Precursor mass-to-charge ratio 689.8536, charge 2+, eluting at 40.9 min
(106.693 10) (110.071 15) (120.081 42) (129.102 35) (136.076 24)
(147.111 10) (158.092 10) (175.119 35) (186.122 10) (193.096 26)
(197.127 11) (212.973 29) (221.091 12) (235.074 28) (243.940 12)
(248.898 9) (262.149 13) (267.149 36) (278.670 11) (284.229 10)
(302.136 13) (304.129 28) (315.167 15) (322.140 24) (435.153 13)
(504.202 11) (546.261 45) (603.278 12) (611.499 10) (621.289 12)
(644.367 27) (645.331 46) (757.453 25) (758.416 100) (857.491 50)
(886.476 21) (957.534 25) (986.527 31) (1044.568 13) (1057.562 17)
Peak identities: 175.119 [y(1) +R], 546.261 [y(4) +EQN], 645.331 [y(5) +V], 758.416 [y(6) +L], 857.491 [y(7) +V], 986.527 [y(8) +E], 1057.562 [y(9) +A], 221.091 [b(2) +GY], 322.140 [b(3) +T], 621.289 [b(6) +AEV], 158.092 [y(1)-NH3], 304.129 [b(3)-H2O], 603.278 [b(6)-H2O], 193.096 [a(2)], 302.136 [int(TAE)], 136.076 [Y immonium]
What it could be: {"GYTAEVLVEQNR": "99%"}
Modified residues: none; Chemical formula: C59H95N17O21; Calculated monoisotopic mass: 1377.6888 Da; Error: +2.8 ppm; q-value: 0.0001

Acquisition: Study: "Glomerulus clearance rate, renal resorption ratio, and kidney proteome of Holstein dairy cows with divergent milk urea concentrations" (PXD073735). Sample origin: Bos taurus. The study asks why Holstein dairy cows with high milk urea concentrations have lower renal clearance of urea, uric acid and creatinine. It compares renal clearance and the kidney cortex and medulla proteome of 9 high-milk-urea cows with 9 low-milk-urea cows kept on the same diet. Conditions of this sample: strain: German Holstein; material: kidney cortex and medulla; medium: total mixed ration, 15% crude protein. Enzyme: trypsin. What were the spectra measured on? Q Exactive HF.